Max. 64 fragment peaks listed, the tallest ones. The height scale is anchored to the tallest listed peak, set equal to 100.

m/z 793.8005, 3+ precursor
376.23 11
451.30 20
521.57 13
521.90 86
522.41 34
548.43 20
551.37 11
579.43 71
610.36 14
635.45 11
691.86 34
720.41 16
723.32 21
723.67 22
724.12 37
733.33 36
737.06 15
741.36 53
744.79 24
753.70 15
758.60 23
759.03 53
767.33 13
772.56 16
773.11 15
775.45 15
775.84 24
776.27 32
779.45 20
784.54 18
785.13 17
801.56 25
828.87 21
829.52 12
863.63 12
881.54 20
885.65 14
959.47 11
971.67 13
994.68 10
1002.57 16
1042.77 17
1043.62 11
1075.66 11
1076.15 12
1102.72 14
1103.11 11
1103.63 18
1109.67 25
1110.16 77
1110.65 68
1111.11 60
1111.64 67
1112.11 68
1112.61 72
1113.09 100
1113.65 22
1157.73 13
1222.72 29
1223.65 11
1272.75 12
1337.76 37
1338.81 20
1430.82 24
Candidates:
* [TMTpro]-ASFIGTILDDAGLPRPK[TMTpro] (prob. 99%)
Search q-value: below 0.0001
Protein: Iron(III) dicitrate transport system, periplasmic iron-binding protein FecB (KY5_2361c, A0A291Q6N9)
Protein's organism: Streptomyces formicae
Observed mass: 2378.380 Da
Matched peaks:
  521.90 y7 2+
  579.43 y8 2+
  1337.76 b10
  733.33 b12 2+
  1222.72 b9
  801.56 y4
  828.87 y13 2+
  723.32 b4
  451.30 y1
  1338.81 b10 iso1
  548.43 y2
  881.54 b6
  784.54 y4-NH3
  1042.77 y7
  1002.57 y16 2+
  885.65 y14 2+
  610.36 b3
  1157.73 y8
  971.67 y6
  1272.75 y9
  376.23 b1
  1223.65 b9 iso1
  1043.62 y7 iso1
  959.47 y15 2+
  994.68 b7

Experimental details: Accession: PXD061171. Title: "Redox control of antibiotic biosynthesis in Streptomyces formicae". This one is from Streptomyces formicae. Recorded for this sample: material: whole-cell biomass; medium: SFM agar; time: 5 days growth. The digestion used trypsin. Which instrument and fragmentation? Orbitrap Eclipse and CID. Expect fragment mass errors of up to 0.5 m/z.